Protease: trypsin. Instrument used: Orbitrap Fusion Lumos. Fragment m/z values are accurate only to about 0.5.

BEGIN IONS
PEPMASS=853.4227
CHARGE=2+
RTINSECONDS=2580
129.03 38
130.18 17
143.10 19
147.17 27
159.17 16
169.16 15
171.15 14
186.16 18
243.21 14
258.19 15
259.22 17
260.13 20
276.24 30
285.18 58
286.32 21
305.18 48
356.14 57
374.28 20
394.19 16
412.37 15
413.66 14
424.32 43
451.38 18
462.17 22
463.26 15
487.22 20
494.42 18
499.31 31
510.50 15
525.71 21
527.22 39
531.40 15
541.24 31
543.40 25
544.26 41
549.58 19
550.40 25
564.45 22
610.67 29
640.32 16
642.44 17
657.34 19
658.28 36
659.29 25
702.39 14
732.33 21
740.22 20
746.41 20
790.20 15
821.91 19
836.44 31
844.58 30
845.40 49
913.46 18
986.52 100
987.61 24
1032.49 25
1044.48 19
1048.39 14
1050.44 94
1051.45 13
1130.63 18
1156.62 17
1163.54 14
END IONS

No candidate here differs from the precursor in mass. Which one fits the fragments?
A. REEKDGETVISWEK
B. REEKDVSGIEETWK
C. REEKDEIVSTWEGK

Candidate A, REEKDGETVISWEK. The b and y ion matches total 11 for A, 8 for B and 6 for C.

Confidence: 0.99
Matched peaks: {"129.03": "a1 or y1-H2O", "147.17": "y1", "159.17": "immonium W", "258.19": "a2 or y2-H2O", "259.22": "y2-NH3", "276.24": "y2", "462.17": "y3", "531.40": "y4-H2O", "543.40": "b4", "640.32": "b5-H2O", "658.28": "b5", "1044.48": "b9", "1048.39": "y9", "1163.54": "y10"}